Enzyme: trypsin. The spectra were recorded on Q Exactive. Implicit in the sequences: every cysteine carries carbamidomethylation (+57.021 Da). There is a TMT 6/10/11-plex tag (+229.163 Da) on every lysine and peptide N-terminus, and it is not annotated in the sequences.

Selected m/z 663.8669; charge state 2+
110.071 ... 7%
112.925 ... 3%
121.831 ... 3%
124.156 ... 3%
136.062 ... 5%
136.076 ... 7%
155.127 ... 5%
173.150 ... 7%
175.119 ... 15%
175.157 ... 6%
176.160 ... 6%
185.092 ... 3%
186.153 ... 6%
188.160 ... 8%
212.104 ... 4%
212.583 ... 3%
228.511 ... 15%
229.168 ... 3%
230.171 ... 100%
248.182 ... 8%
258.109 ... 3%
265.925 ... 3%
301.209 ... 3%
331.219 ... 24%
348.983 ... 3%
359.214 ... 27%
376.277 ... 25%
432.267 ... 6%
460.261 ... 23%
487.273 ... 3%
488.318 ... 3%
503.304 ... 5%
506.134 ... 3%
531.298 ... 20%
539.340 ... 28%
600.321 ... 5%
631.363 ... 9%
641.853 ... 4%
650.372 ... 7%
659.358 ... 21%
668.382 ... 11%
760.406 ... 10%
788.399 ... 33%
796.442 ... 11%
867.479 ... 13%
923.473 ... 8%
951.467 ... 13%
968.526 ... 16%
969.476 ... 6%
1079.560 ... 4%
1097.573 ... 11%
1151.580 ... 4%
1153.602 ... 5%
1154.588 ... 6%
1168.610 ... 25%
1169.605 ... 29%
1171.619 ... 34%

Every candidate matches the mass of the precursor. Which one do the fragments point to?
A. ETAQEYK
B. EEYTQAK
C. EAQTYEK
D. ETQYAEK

Option: A; peptide: ETAQEYK. Series b and y, matched ions: 12 for A, 4 for B, 6 for C and 6 for D.

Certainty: almost certain, 99%
Marked peaks:
136.076	immonium Y
230.171	whole tag
258.109	internal QE
331.219	a1
359.214	b1
376.277	y1
432.267	a2
460.261	b2
503.304	a3
531.298	b3
539.340	y2
631.363	a4
650.372	y3-H2O
659.358	b4
668.382	y3
760.406	a5
788.399	b5
796.442	y4
867.479	y5
923.473	a6
951.467	b6
968.526	y6